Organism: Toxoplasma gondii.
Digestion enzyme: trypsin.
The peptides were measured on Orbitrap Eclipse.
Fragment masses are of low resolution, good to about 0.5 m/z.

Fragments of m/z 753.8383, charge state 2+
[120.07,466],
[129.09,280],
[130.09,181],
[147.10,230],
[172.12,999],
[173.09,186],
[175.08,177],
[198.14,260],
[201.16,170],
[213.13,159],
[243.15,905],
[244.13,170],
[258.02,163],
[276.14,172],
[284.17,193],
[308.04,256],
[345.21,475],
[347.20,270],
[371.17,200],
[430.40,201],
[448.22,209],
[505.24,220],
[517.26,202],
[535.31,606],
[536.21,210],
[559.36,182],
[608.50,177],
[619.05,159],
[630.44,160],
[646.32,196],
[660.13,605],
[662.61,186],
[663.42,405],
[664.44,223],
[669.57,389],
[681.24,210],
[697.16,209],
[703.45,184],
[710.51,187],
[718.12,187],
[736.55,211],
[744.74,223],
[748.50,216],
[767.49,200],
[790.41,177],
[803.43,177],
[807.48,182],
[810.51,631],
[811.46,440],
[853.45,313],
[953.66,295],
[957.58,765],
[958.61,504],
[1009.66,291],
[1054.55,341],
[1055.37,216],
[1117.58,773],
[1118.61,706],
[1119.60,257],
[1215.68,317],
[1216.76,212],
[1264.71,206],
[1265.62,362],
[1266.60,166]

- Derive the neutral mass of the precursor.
  From (m/z − 1.00728) × 2 we get 1505.662 Da.

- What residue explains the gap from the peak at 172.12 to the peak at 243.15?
  The step is 71.03; alanine (A) has residue mass 71.04 and matches it.

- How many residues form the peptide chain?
  The peptide is 13 residues long.

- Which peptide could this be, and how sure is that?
  GNAFC(cam)FFQSTAEK
Posterior probability: 0.99

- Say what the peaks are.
  147.10 y1
276.14 y2
347.20 y3
448.22 y4
535.31 y5
663.42 y6
810.51 y7
957.58 y8
1117.58 y9
559.36 y9++
1264.71 y10
172.12 b2
243.15 b3
129.09 y1-H2O
646.32 y6-NH3
744.74 p-H2O++
120.07 imm. F
536.21 y5 13C
664.44 y6 13C
958.61 y8 13C

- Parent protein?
  V-type proton ATPase subunit a (TGME49_232830, A0A125YQ93), residues 236 to 248.

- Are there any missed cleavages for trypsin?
  Zero.

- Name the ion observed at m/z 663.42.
  The ion at m/z 663.42 is y6, corresponding to the last 6 residues (QSTAEK), charge 1+.